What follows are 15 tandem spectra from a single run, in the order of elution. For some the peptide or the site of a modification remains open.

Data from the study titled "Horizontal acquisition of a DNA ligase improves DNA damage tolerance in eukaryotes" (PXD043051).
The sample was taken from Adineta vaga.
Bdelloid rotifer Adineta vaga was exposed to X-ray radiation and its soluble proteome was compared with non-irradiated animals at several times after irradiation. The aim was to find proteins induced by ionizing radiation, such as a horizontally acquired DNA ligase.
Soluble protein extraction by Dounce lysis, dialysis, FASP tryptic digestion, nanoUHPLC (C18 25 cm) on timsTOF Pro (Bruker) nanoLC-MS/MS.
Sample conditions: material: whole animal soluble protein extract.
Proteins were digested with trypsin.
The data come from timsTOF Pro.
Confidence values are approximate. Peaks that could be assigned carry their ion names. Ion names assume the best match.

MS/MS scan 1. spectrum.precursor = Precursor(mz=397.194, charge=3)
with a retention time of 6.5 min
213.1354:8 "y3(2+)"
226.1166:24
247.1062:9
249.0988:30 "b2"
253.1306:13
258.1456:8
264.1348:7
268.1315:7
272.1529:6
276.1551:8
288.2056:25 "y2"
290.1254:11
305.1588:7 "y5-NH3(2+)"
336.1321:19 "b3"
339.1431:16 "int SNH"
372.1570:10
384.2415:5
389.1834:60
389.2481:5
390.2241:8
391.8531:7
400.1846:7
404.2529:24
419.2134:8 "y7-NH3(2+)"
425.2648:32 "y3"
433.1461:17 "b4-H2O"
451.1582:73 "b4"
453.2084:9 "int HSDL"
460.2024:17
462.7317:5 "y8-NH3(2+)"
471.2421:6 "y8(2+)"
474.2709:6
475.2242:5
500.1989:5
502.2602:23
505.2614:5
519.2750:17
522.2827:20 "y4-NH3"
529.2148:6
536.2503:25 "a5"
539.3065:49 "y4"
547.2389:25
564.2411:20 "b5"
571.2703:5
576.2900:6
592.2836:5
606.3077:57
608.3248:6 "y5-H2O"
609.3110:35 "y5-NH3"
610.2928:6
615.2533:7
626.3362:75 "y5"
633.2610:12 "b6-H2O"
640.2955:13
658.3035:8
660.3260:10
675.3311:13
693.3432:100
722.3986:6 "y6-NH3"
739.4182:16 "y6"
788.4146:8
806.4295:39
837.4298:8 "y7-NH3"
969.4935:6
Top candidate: [-18.0106]-EHSDLSNHLR - 0.65

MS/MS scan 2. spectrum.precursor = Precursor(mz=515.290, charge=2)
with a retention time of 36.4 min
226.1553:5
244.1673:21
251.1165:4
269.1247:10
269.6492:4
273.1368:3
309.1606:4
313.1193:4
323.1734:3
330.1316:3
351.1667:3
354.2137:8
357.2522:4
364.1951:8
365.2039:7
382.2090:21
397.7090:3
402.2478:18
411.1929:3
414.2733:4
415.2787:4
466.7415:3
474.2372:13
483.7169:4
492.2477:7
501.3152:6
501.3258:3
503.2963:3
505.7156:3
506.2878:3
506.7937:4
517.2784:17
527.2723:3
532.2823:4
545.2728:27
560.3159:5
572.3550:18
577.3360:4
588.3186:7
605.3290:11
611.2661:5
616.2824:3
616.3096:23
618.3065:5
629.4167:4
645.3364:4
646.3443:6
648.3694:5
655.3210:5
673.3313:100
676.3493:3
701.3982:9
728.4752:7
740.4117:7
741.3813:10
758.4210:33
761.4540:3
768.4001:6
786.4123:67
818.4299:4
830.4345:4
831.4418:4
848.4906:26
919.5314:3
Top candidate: unassigned

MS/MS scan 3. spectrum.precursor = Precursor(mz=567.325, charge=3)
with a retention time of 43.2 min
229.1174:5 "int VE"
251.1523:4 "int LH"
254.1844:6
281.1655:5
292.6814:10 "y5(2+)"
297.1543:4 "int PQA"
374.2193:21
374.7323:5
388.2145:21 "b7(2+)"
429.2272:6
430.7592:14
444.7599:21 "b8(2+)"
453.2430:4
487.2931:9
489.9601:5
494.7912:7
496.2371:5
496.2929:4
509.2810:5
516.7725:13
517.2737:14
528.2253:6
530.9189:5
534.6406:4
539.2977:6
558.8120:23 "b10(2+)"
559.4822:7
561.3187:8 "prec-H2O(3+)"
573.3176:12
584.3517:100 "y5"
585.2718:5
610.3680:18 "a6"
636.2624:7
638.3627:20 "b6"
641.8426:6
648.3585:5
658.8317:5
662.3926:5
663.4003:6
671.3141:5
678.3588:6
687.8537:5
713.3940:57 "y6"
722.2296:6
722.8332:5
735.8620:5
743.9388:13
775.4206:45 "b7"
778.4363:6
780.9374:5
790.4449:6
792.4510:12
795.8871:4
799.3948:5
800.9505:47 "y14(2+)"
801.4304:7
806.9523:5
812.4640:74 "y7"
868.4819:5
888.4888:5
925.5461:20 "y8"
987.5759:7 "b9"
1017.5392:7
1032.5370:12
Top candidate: VN[+0.9840]GRPLHLVEPQALR - 0.90
PTMs: deamidation on N2; Explained intensity: 59%; Order taken from the database: N2-L6, P11-R15

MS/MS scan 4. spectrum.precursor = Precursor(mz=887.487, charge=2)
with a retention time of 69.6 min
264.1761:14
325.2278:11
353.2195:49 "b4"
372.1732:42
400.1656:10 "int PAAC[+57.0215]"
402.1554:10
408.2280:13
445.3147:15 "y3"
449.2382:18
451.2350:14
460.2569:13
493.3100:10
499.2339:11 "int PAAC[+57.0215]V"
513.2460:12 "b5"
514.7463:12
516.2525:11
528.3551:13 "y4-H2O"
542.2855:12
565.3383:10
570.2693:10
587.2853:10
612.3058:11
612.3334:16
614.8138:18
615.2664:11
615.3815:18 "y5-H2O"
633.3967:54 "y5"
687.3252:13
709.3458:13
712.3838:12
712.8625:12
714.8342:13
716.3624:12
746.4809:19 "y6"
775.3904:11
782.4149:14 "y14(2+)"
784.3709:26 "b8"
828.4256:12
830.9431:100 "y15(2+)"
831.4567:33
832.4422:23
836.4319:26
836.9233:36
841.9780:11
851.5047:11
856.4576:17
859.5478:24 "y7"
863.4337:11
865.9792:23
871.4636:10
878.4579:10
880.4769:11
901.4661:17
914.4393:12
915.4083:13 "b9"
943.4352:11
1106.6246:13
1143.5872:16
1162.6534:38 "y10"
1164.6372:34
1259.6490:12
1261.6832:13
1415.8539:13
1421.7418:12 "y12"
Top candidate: LPAAC[+57.0215]VGDMIISTIK[+57.0215]K - 0.65; else LPAAC[+57.0215]VGDMIISTIKK[+57.0215] - 0.05

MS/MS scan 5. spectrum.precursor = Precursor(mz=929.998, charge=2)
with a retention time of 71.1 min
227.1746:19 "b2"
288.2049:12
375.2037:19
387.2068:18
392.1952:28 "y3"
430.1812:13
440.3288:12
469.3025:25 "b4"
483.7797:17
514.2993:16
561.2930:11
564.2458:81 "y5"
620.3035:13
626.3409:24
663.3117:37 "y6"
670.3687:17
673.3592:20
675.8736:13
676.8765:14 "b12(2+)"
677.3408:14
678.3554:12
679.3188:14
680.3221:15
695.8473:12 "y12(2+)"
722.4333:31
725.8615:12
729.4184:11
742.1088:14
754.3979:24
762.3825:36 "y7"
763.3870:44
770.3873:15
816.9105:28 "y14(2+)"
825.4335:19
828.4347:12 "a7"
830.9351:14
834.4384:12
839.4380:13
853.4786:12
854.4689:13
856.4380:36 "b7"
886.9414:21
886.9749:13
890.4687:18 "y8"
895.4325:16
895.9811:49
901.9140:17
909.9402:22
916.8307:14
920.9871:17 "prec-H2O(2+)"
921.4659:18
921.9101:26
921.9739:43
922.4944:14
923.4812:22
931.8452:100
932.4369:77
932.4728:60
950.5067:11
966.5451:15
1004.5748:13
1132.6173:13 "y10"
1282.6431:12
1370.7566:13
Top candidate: ILELEEELKVVGN[+0.9840]NMK - 0.95
PTMs: deamidation on N13; Explained intensity: 26%; Order taken from the database: E3-L4, N14-K16

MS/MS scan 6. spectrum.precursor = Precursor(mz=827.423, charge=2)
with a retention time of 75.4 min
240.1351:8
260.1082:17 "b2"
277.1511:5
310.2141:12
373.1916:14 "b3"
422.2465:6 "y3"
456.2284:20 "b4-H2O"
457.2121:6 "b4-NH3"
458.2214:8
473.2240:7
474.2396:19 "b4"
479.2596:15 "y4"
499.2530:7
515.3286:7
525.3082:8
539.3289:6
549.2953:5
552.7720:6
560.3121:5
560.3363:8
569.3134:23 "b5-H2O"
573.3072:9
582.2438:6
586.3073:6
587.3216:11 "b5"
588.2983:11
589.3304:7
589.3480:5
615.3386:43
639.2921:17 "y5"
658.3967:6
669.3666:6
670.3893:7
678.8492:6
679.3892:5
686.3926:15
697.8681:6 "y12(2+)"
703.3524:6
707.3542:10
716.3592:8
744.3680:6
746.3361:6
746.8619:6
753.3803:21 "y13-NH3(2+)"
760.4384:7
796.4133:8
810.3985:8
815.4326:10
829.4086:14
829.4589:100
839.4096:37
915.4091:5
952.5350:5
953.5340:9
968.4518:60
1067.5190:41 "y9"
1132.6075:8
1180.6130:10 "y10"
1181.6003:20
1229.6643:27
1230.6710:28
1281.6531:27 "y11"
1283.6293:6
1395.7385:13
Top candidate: MQITLTE[+14.0157]ALC[+57.0215]GFQK - 0.85
PTMs: methylation on E7 and carbamidomethylation on C10; Explained intensity: 29%; Order taken from the database: M1-Q2, T6-L9, F12-K14

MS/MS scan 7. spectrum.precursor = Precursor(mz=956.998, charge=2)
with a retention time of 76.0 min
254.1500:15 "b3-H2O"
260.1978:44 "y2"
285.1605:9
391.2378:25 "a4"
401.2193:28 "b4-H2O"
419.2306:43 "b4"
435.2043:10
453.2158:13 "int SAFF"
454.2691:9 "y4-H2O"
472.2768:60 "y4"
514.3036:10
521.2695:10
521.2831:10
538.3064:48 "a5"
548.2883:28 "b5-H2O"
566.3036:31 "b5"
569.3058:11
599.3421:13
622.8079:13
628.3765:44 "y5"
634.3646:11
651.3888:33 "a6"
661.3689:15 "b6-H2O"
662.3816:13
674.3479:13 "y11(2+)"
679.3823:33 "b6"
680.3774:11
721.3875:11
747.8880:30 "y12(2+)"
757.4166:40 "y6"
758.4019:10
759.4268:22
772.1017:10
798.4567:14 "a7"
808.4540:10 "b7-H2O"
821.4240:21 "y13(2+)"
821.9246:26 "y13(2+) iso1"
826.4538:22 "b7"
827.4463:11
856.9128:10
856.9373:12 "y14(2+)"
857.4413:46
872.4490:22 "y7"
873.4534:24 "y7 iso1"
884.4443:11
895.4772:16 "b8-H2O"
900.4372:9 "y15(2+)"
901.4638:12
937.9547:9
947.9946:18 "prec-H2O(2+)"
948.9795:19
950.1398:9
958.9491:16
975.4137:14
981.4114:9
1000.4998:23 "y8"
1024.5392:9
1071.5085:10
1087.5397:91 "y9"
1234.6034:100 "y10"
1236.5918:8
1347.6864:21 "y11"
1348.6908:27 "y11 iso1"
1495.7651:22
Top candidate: LSAFFLFSQDERPDIK - 0.99
PTMs: none; Explained intensity: 72%; Order taken from the database: P13-D14, I15-K16

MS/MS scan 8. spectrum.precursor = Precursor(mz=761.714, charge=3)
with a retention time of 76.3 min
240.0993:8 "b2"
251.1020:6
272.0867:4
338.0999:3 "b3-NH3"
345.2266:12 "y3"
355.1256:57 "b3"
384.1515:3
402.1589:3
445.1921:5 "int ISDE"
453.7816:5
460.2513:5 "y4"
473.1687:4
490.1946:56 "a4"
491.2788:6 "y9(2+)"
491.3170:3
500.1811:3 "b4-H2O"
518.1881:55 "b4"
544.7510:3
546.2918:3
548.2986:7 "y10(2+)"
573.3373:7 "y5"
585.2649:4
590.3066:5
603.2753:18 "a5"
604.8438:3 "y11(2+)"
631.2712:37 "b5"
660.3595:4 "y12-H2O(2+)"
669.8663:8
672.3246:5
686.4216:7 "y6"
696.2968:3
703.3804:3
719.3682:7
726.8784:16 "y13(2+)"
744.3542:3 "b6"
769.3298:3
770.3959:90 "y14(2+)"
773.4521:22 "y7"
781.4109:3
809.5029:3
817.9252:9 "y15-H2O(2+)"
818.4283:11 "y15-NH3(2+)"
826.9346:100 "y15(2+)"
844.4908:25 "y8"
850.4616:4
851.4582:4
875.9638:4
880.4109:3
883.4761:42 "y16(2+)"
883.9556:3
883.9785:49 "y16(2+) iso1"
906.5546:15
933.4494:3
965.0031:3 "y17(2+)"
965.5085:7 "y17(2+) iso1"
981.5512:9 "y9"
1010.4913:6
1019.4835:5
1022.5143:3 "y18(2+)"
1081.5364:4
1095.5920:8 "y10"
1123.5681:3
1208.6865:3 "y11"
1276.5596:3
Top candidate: [-18.0106]-EQDYIISDELNHASIIDGIR - 0.75

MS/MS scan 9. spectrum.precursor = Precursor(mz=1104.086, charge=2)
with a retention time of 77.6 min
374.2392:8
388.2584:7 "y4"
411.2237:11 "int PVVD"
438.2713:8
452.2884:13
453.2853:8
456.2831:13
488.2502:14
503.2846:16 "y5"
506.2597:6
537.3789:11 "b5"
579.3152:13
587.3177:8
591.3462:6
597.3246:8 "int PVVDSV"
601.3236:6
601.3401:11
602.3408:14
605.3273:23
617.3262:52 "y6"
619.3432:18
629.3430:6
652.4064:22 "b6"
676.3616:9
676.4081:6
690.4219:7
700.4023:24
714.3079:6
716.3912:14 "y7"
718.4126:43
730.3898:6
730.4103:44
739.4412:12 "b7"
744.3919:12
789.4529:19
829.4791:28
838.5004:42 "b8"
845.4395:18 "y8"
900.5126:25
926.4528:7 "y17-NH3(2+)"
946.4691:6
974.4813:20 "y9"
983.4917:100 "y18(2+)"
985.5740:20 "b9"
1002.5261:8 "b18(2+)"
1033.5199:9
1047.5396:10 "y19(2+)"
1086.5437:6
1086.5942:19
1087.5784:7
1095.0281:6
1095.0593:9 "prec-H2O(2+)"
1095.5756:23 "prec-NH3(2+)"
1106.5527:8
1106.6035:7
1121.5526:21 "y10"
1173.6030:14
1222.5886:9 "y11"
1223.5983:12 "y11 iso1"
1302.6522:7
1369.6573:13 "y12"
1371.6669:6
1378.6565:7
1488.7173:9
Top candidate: IKPVVDSVFTFEEVNN[+0.9840]ALGK - 0.95
PTMs: deamidation on N16; Explained intensity: 48%; Order taken from the database: P3-V5, A17-L18, G19-K20

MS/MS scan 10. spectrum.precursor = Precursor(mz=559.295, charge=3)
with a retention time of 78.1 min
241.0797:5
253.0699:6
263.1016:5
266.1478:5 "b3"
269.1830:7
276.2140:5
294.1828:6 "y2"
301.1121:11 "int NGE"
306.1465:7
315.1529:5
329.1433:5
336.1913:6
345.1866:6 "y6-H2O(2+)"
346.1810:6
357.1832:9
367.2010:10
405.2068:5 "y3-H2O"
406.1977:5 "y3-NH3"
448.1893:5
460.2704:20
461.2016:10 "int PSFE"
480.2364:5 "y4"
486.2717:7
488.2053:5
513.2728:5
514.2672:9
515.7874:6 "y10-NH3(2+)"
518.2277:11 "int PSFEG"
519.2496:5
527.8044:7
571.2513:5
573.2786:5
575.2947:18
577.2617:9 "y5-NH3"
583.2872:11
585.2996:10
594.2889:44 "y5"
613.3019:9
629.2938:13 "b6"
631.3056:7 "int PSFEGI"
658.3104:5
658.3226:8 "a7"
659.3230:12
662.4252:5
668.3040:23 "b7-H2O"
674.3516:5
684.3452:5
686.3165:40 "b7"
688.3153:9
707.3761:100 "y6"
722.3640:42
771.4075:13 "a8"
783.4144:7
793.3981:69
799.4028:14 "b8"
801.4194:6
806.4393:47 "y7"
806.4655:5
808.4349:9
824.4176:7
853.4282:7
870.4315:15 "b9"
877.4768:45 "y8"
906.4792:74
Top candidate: PAPSFEGIAVINGEFK - 0.99
PTMs: none; Explained intensity: 49%; Order taken from the database: P1-P3, S4-E6, G13-E14, F15-K16

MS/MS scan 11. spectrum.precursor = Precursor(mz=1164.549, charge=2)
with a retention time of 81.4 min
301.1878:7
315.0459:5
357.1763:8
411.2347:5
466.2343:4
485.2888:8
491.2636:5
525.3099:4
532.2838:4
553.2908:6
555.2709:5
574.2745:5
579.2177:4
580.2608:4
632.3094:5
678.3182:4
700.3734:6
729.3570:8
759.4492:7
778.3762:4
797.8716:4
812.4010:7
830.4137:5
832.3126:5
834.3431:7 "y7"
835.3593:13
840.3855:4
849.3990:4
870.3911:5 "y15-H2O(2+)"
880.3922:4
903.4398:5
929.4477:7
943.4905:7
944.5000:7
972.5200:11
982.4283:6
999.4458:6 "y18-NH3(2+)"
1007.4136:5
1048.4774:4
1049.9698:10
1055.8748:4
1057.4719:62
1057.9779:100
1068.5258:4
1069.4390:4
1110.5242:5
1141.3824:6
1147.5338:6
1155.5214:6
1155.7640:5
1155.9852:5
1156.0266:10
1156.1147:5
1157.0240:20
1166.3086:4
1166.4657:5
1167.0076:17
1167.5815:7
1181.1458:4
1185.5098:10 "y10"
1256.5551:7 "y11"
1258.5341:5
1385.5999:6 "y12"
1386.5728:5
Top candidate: TIPSVAQMIEAGFFNC[+57.0215]NVGDR selected as M+2 - 0.30; else TIPSVAQ[+0.9840]MIEAGFFNC[+57.0215]NVGDR selected as M+1 - 0.30

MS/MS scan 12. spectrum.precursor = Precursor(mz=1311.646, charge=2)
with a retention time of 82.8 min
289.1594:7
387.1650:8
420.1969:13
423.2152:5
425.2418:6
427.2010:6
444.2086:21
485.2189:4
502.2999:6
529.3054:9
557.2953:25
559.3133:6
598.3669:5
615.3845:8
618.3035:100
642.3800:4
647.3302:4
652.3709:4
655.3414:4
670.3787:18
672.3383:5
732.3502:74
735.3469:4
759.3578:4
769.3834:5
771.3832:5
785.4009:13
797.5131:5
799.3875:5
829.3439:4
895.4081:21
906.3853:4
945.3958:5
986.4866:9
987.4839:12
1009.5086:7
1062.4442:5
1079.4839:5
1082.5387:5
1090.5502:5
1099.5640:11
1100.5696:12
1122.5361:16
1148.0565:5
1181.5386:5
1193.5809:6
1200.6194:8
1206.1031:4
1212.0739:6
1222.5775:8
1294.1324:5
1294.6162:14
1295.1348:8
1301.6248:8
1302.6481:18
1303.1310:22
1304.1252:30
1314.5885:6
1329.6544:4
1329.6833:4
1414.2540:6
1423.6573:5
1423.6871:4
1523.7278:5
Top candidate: no reliable match

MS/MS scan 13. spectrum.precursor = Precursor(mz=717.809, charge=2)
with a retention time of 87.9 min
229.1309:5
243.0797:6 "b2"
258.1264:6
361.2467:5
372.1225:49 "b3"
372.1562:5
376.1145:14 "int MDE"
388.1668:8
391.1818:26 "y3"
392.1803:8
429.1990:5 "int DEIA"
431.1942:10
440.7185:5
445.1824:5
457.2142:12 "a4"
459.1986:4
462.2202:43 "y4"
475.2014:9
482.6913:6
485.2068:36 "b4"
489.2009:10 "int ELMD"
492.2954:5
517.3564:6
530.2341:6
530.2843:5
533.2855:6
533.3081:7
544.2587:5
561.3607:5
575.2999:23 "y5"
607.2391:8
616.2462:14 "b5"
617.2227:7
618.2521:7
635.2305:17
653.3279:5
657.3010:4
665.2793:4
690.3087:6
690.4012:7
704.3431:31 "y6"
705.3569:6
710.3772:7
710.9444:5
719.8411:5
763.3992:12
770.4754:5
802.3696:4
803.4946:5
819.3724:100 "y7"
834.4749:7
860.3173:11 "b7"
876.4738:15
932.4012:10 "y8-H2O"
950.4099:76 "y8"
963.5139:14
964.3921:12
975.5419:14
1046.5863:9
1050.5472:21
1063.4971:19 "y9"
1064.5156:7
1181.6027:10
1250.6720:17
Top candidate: C[+39.9949]VELMDEIAEDK - 0.75

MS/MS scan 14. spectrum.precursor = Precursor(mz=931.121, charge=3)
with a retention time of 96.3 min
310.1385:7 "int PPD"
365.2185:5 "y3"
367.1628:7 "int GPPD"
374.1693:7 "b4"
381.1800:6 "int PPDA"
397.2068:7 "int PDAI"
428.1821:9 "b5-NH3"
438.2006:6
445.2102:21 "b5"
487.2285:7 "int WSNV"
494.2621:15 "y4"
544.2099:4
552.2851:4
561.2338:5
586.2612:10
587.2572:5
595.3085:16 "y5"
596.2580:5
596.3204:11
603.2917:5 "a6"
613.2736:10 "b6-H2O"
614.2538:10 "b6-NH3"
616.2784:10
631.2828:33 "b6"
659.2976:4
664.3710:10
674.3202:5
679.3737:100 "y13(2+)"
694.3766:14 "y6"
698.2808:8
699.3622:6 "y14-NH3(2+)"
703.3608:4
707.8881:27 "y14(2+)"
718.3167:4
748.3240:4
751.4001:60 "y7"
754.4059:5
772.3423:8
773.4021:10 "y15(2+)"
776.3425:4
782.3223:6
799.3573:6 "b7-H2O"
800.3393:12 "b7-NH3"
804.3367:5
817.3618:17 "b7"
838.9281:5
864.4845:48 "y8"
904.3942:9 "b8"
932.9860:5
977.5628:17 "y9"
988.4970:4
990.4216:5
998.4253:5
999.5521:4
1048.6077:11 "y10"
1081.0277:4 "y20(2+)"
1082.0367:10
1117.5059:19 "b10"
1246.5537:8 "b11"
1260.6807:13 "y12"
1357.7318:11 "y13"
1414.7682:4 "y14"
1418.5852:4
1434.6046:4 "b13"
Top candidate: ASTNAWWSNVEMGPPDAILGVTEAFK - 0.99
PTMs: none; Explained intensity: 77%; Order taken from the database: A1-N4, N9-V10, P15-D16, A24-K26

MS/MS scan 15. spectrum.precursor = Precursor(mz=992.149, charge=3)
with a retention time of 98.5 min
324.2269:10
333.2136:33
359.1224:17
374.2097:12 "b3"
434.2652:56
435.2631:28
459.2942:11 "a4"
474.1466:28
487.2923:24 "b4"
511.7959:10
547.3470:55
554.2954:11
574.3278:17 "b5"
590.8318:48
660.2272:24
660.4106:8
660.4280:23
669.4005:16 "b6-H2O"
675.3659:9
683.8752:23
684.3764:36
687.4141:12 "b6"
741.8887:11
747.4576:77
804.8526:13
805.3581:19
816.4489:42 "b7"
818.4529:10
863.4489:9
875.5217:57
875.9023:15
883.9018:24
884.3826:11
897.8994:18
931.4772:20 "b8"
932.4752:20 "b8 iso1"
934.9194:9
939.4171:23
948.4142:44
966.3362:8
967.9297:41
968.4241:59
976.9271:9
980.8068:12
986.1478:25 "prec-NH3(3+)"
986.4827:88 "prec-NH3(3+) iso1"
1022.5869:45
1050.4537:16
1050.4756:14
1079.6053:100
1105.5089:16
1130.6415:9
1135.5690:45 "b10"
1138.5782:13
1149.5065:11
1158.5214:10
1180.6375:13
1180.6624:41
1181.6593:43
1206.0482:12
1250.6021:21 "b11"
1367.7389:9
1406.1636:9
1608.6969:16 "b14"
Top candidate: YPIISIEDGFDQDDWTGFETLLTAVK selected as M+1 - 0.55; else PYIISIEDGFDQDDWTGFETLLTAVK selected as M+1 - 0.30